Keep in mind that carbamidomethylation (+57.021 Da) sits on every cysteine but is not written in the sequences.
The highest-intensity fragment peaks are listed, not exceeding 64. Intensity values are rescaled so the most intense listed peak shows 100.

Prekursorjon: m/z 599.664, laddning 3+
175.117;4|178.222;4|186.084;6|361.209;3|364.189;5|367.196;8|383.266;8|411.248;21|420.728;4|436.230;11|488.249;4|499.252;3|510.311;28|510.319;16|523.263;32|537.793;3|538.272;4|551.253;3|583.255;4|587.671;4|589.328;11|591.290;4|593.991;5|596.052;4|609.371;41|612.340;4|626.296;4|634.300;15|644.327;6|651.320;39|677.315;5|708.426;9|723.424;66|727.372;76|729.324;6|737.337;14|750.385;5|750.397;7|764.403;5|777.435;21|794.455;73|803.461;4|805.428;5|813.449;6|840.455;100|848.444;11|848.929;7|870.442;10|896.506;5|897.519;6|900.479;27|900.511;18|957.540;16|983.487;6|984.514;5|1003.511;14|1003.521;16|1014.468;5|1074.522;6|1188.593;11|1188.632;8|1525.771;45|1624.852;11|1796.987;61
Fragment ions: 175.117 (y1); 364.189 (b6++); 411.248 (y3); 420.728 (b7++); 510.311 (y4); 537.793 (b9++); 593.991 (precursor-NH3+++); 609.371 (y5); 612.340 (b5); 644.327 (b11++); 723.424 (y6); 727.372 (b6); 764.403 (y13++); 777.435 (y7-NH3); 794.455 (y7); 840.455 (b7); 957.540 (y8); 1003.521 (b8); 1188.593 (b10)
Sequence: LRNDLDLYANVVHVR
ID confidence: secure
Other contenders: none found
PTMs: none
Molecular formula: C79H129N25O23
Monoisotopic mass: 1795.9693 Da
Share of listed intensity explained: 50%
Bond coverage: 10 of 14
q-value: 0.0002
Protein: Isocitric dehydrogenase subunit beta (Idh3b, Q9VD58)
Location: 121-135
Protein's organism: Drosophila melanogaster
Measured neutral mass: 1795.970 Da
Order not fixed by the main ion series: L1-R2, N3-L5, H13-V14

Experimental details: Sample species: Drosophila melanogaster. Sample conditions: strain: S2 cells; material: nuclear extract; extract: immunoprecipitation eluate. Proteins were cut into peptides with trypsin. Acquisition instrument: Orbitrap Fusion Lumos.